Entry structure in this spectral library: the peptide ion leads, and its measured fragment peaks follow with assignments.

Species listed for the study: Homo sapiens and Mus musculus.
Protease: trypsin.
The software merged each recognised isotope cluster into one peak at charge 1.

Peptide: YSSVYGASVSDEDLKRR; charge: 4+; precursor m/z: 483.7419
101.070|5
129.101|13
136.075|43 immonium Y
157.096|5
159.112|20 internal SV-CO
173.127|15
175.118|8 y1
187.107|7 internal SV
209.077|5
223.107|6 a2
225.072|7
235.093|6
237.072|41
239.088|26
258.143|27 internal ASV
267.083|18
267.118|21
269.098|8
269.134|11
271.113|25
281.097|12
283.113|10
297.091|5
297.128|10
320.120|5 b3-H2O
357.210|5 internal DLK
419.188|5 b4-H2O
579.659|5
613.362|43
712.426|6
748.375|11 y13 2+
816.463|9 y6
931.495|13 y7
1018.521|100 y8
1117.586|29 y9
1204.620|66 y10
1314.666|11 y12-H2O
1332.676|29 y12
1442.796|13
1477.720|11 y13-H2O
Certainty: 99%